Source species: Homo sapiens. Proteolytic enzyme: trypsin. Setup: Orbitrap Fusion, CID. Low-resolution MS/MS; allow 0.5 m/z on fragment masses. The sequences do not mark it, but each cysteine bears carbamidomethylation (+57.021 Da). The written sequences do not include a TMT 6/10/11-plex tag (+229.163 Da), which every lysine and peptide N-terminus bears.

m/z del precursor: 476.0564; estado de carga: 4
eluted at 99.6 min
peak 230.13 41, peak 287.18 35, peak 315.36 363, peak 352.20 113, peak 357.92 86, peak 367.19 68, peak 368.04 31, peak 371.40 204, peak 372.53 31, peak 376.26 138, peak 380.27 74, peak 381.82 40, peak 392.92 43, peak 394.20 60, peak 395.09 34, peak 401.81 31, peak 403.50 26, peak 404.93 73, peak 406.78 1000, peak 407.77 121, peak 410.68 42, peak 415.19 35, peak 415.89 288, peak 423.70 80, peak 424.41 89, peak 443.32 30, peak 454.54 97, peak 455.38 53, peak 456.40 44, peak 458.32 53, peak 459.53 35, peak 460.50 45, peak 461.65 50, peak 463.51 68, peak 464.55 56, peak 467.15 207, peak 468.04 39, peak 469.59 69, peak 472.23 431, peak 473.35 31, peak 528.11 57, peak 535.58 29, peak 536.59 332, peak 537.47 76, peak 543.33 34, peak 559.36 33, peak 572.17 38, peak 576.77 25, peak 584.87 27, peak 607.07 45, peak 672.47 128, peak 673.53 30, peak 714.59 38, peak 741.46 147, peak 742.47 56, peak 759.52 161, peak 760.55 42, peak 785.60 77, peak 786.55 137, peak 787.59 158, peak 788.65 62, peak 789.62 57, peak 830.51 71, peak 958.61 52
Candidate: LLSESAQPLKK
Est. probability: 99%
PTMs: only the fixed ones; Elemental formula: C78[13C]12H156N17[15N]3O23; Error: -0.0 ppm; Explained intensity: 50%; From protein: Thioredoxin-related transmembrane protein 1 (TMX1, Q9H3N1); Location: 224-234; Organism: Homo sapiens; Order taken from the database: L1-S3, L9-K10
Labelled peaks: {"376.26": "y1 +K", "423.70": "y3^2 +LK", "536.59": "y5^2 +QP", "572.17": "y6^2 +A", "543.33": "b3 +LLS", "672.47": "b4 +E", "759.52": "b5 +S", "830.51": "b6 +A", "415.89": "b6^2", "958.61": "b7 +Q", "741.46": "b5-18", "371.40": "b5-18^2", "406.78": "b6-18^2", "315.36": "a1", "673.53": "b4+i", "742.47": "b5-18+i", "760.55": "b5+i"}